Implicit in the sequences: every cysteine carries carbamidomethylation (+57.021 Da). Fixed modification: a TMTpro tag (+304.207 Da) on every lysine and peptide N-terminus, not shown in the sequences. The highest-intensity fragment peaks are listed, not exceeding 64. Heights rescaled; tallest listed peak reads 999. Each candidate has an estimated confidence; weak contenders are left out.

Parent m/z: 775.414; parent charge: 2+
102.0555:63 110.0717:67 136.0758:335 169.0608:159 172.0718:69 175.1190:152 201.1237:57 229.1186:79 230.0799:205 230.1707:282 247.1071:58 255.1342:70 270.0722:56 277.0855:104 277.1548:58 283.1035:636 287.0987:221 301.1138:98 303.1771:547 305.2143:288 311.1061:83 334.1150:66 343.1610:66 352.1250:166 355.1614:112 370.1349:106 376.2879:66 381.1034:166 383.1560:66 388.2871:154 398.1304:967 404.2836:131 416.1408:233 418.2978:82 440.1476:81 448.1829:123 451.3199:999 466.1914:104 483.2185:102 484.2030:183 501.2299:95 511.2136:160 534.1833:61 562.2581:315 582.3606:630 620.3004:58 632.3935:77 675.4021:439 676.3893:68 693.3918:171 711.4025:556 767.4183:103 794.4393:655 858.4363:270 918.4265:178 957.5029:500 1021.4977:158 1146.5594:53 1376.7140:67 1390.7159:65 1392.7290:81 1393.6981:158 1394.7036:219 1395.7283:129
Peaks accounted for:
y1: 175.12
y2: 303.18
y5: 562.26
y8: 918.43
b1: 404.28
b3: 632.39
a1: 376.29
intact tag: 305.21
Sequence: VIDIQDGSDQR
Match probability: 45%
Competing matches: VIDLQDGSDQR (prob. 45%)

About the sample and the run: organism=Arabidopsis thaliana. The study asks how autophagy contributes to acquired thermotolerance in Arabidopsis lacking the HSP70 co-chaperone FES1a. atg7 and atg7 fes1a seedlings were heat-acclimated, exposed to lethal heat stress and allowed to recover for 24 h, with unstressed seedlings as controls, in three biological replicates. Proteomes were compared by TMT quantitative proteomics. Sample conditions: material: seedlings; medium: MS solid medium. The digesting enzyme was trypsin. The peptide ions were fragmented by HCD; the mass spectrometer was Q Exactive HF.